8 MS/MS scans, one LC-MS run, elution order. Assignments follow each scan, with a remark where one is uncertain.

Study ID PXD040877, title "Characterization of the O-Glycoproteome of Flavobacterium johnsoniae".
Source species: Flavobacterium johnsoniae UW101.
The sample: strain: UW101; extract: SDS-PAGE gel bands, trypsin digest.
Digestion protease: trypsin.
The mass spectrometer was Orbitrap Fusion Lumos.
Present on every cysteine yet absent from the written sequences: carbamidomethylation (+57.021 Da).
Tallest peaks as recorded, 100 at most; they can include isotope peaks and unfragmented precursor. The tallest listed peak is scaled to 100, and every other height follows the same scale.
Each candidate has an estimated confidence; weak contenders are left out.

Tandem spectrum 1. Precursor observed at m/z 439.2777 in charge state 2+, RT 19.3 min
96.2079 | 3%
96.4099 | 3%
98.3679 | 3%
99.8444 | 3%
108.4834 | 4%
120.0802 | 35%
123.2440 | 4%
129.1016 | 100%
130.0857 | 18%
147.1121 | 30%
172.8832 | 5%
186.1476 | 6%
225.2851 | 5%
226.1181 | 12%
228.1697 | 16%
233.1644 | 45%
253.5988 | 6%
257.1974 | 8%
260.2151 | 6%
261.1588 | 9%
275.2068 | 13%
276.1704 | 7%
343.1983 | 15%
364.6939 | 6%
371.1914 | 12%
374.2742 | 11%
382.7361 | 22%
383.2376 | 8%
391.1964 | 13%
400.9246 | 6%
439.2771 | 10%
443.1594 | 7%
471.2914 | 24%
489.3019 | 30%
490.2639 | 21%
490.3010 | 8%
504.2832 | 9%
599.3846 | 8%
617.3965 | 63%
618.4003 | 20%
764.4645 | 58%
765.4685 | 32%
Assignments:
y1	147.1121
y2	275.2068
y3	374.2742
y4	489.3019
y5	617.3965
y6	764.4645
y6++	382.7361
b2	261.1588
b4	504.2832
y1-H2O	129.1016
y1-NH3	130.0857
y2-H2O	257.1974
y4-H2O	471.2914
y5-H2O	599.3846
a2	233.1644
parent++	439.2771
internal VK	228.1697
internal FK	276.1704
internal KDV	343.1983
internal FKD	391.1964
internal FKDV	490.2639
imm. F	120.0802
y6++ M+1	383.2376
y4 M+1	490.3010
y5 M+1	618.4003
y6 M+1	765.4685
Likeliest peptide: IFKDVKK (confidence 99%)

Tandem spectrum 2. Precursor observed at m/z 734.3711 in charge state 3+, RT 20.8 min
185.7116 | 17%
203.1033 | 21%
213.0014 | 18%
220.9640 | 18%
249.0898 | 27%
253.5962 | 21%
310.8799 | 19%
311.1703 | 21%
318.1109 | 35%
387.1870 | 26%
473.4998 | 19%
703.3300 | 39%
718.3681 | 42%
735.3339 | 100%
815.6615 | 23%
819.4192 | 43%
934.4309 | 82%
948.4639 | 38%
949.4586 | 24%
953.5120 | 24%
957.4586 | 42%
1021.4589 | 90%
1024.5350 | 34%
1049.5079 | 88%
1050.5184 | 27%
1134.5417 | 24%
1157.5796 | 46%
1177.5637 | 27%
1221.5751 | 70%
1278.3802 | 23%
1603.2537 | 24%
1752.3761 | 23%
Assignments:
y7	718.3681
y8	819.4192
y9	948.4639
y10	1049.5079
y11	1177.5637
b3	387.1870
b9	953.5120
b10	1024.5350
internal APAA	311.1703
y10 M+1	1050.5184
Likeliest peptide: KEEQKAPAAAQTETTAAEAQK (confidence 90%)
Further peaks fit a co-eluting peptide: TM[Oxidation]SISPEEM[Oxidation]EKR (2+), giving b2 249.0898, y7 934.4309, y8 1021.4589, y9 1134.5417, y10 1221.5751

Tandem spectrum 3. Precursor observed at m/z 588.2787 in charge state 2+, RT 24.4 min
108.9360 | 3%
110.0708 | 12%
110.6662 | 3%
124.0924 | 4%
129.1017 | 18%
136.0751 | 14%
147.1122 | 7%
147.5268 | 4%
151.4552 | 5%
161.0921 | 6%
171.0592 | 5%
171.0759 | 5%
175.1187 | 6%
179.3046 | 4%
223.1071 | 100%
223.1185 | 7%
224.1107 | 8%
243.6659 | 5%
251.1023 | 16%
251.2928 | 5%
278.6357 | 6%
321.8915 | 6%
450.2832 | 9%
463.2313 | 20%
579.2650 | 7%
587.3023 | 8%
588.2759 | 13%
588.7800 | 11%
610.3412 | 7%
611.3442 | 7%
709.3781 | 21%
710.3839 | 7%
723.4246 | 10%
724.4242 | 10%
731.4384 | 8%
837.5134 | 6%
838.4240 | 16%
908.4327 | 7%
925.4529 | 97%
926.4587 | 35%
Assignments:
y1	147.1122
y3	450.2832
y5	709.3781
y6	838.4240
y7	925.4529
y7++	463.2313
b2	251.1023
y1-H2O	129.1017
y7-NH3	908.4327
a2	223.1071
parent-H2O++	579.2650
parent++	588.2759
imm. Y	136.0751
a2 M+1	224.1107
parent++ M+1	588.7800
y5 M+1	710.3839
y7 M+1	926.4587
Likeliest peptide: SYSEMQFRK (confidence 99%)

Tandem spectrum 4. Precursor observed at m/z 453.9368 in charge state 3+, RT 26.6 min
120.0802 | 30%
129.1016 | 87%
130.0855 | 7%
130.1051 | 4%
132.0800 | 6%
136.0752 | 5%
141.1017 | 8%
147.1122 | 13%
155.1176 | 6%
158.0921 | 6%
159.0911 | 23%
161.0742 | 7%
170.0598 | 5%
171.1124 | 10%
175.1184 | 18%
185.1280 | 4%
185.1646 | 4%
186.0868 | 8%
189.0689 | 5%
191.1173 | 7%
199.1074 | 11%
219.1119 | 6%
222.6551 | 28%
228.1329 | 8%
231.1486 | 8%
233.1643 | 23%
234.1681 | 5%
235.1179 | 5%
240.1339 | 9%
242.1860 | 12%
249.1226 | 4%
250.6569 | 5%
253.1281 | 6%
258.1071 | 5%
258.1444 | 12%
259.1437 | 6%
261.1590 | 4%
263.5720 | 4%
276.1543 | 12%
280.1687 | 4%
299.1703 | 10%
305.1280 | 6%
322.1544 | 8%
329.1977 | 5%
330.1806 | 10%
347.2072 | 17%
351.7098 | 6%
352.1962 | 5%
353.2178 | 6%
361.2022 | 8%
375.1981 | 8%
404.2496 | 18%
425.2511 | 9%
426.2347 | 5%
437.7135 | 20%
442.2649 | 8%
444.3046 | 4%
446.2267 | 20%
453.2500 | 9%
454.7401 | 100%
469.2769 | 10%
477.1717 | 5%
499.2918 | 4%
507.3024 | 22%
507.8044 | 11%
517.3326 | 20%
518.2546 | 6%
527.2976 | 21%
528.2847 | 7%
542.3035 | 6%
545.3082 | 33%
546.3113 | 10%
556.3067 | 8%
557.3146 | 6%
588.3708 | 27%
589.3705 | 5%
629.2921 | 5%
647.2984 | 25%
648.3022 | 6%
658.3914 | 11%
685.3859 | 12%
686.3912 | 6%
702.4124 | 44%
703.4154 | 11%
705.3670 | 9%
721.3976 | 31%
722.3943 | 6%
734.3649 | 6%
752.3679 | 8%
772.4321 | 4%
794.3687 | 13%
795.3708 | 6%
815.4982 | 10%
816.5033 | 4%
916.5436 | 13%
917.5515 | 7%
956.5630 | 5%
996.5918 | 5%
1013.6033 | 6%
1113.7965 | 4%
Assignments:
y1	147.1122
y2	276.1543
y3	404.2496
y4	517.3326
y5	588.3708
y6	702.4124
y6++	351.7098
y7	815.4982
y8	916.5436
y9	1013.6033
y9++	507.3024
b3	347.2072
b5	545.3082
b6	658.3914
b7	772.4321
b9	956.5630
y1-H2O	129.1016
y1-NH3	130.0855
y2-H2O	258.1444
y4-NH3++	250.6569
y6-NH3	685.3859
b2-NH3	259.1437
b3-H2O	329.1977
b3-NH3	330.1806
b5-H2O	527.2976
b5-NH3	528.2847
internal INA	299.1703
internal PTIN	426.2347
internal ALKE	442.2649
imm. F	120.0802
y1-H2O M+1	130.1051
y9++ M+1	507.8044
b5 M+1	546.3113
y5 M+1	589.3705
y6-NH3 M+1	686.3912
y6 M+1	703.4154
y7 M+1	816.5033
y8 M+1	917.5515
Likeliest peptide: KFAPTINALKEK (confidence 99%)

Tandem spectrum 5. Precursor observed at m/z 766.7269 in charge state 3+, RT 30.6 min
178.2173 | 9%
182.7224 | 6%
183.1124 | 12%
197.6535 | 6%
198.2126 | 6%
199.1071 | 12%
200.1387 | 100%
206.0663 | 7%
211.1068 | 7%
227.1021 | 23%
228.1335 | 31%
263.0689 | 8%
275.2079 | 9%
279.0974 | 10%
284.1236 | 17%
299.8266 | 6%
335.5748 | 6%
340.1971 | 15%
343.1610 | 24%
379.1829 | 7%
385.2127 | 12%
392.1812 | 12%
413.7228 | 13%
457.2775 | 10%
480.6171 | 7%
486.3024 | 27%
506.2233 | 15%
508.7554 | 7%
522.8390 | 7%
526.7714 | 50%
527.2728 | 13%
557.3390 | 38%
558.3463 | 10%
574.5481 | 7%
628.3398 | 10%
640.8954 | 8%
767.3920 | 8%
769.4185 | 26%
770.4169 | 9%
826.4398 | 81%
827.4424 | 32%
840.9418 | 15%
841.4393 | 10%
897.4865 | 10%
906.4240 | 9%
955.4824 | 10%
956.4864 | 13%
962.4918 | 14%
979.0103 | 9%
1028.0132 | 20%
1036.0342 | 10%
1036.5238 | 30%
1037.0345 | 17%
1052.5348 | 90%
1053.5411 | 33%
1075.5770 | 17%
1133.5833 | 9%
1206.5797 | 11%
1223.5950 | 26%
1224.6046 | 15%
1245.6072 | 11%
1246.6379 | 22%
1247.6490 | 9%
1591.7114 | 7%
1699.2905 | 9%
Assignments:
y2	275.2079
y4	486.3024
y5	557.3390
y7	769.4185
y7++	385.2127
y8	826.4398
y8++	413.7228
y9	955.4824
y10	1052.5348
y10++	526.7714
y12	1223.5950
b2	228.1335
b3	343.1610
b4	506.2233
b8	962.4918
b9	1075.5770
b11	1246.6379
y12-NH3	1206.5797
b2-NH3	211.1068
a2	200.1387
internal PE-CO	199.1071
internal PE	227.1021
internal DY	279.0974
internal PEG	284.1236
internal PNK	340.1971
internal LDY	392.1812
internal LKSQ	457.2775
y10++ M+1	527.2728
y5 M+1	558.3463
y7 M+1	770.4169
y8 M+1	827.4424
y10 M+1	1053.5411
y12 M+1	1224.6046
b11 M+1	1247.6490
Likeliest peptide: NLDYLKSQIGNPEGPDAPNKK (confidence 99%)

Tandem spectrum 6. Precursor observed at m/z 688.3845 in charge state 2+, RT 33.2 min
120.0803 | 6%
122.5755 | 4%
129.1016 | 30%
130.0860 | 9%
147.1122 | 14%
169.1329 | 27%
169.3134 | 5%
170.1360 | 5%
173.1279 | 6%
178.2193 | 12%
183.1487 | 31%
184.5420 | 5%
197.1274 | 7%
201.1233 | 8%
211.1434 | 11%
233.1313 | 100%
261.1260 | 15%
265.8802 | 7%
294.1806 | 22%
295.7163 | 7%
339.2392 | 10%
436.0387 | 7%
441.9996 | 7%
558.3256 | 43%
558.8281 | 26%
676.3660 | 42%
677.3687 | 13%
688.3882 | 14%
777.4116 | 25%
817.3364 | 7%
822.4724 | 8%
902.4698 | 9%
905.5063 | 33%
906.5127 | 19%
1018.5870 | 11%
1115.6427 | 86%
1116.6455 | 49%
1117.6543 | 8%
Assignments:
y1	147.1122
y2	294.1806
y6	676.3660
y7	777.4116
y8	905.5063
y9	1018.5870
y10	1115.6427
y10++	558.3256
b2	261.1260
y1-H2O	129.1016
y1-NH3	130.0860
b2-CH4SO	197.1274
a2	233.1313
parent++	688.3882
internal IP-CO	183.1487
internal IP	211.1434
internal PIK	339.2392
imm. F	120.0803
y10++ M+1	558.8281
y6 M+1	677.3687
y8 M+1	906.5127
y10 M+1	1116.6455
y10 M+2	1117.6543
Likeliest peptide: M[Oxidation]IPIKTPVGEFK (confidence 99%)

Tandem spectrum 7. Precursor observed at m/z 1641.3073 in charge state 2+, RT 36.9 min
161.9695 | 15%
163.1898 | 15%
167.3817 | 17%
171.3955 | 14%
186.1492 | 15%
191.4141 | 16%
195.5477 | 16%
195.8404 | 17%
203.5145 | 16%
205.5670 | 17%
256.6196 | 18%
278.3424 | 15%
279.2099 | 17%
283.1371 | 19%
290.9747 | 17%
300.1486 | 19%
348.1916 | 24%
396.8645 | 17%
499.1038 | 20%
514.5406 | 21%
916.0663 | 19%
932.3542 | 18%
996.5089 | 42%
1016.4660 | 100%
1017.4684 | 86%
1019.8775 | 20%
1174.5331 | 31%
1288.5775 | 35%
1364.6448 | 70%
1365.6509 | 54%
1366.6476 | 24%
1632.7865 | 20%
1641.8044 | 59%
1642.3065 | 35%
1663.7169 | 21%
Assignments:
y10	1016.4660
y12	1174.5331
y13	1288.5775
b3	348.1916
b8	996.5089
parent-NH3++	1632.7865
y10 M+1	1017.4684
Likeliest peptide: AYLYDNKKPEAAAQFALVNGTPGGTSSYGYK (confidence 60%)

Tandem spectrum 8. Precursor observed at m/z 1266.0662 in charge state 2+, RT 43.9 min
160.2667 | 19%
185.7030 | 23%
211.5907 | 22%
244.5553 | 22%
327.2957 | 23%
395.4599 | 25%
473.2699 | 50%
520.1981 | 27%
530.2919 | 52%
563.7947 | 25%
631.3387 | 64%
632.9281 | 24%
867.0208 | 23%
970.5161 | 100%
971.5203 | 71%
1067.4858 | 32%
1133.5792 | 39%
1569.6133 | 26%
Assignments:
y4	473.2699
y5	530.2919
y6	631.3387
y9	970.5161
y10	1133.5792
y9 M+1	971.5203
Likeliest peptide: MSLNQM[Oxidation]DMNSVMYPEITGPQTK (confidence 20%); else MSLNQMDM[Oxidation]NSVMYPEITGPQTK (confidence 15%); else MSLNQMDMNSVM[Oxidation]YPEITGPQTK (confidence 15%); else M[Oxidation]SLNQMDMNSVMYPEITGPQTK (confidence 10%)
Positional isomers that this scan does not fully resolve.